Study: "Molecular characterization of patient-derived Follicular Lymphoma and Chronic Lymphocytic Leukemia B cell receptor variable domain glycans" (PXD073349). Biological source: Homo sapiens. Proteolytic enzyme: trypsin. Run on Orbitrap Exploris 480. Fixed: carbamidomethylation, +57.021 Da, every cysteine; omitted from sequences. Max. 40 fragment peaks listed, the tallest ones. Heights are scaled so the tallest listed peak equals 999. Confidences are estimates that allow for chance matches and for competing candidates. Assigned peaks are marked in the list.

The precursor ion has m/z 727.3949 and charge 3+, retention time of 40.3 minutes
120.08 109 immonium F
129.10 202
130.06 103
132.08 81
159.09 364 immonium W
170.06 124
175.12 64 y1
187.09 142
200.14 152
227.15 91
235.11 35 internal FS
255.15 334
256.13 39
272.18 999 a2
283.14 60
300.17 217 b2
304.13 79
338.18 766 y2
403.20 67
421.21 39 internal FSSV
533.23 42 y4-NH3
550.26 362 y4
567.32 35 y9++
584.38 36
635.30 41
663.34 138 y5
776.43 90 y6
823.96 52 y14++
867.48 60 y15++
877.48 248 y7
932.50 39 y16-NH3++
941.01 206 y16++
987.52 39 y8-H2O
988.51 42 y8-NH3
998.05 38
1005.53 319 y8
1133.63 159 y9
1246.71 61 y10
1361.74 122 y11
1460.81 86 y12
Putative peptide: WIFSSVVDLKQTIIPDYR - high
PTMs: none | Theoretical neutral mass: 2179.1677 Da | Error: -2.2 ppm | Share of listed intensity explained: 75% | Cleavages seen: 14 of 17 | Observed mass: 2179.163 Da | Stretches of unproven order: W1-I2, S5-V6, P15-D16